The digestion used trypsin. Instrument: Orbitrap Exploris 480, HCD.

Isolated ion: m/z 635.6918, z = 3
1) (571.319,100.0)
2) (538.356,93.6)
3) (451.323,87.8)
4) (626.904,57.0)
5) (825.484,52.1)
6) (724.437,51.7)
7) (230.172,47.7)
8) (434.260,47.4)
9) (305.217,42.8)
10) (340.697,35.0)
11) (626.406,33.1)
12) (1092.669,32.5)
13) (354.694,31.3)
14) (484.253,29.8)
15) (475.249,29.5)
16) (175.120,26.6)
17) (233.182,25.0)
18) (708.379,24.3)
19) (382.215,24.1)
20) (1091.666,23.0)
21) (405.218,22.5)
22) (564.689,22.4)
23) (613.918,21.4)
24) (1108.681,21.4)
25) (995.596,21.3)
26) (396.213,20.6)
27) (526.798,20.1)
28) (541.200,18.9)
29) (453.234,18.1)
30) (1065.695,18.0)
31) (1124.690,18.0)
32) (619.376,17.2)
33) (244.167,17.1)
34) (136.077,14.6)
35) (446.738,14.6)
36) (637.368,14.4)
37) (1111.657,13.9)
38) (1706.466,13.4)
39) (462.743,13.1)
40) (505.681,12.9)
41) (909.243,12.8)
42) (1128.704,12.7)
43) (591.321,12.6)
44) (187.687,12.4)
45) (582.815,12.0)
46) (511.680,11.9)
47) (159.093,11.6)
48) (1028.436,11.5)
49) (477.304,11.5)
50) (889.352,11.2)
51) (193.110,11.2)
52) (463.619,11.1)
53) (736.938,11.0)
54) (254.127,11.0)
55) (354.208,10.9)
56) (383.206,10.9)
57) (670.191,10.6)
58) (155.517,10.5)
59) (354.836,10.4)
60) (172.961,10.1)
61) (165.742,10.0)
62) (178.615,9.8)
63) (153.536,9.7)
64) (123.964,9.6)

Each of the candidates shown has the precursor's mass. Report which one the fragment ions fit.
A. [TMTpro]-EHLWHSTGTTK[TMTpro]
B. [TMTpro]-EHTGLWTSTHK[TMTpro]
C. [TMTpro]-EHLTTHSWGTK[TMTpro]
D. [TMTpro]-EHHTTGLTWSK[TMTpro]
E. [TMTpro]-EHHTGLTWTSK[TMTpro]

Answer: D
Series b and y, matched ions: 3 for A, 3 for B, 3 for C, 12 for D and 8 for E.

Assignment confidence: secure, 99%
Fragment matches: [(159.093, "W immonium"), (305.217, "tag ion"), (354.208, "y3-NH3^2+"), (354.694, "b3^2+"), (396.213, "b4-H2O^2+"), (405.218, "b4^2+"), (434.260, "b1"), (446.738, "b5-H2O^2+"), (451.323, "y1"), (475.249, "b6-H2O^2+"), (484.253, "b6^2+"), (538.356, "y2"), (571.319, "b2"), (591.321, "b8^2+"), (708.379, "b3"), (724.437, "y3"), (825.484, "y4"), (995.596, "y6")]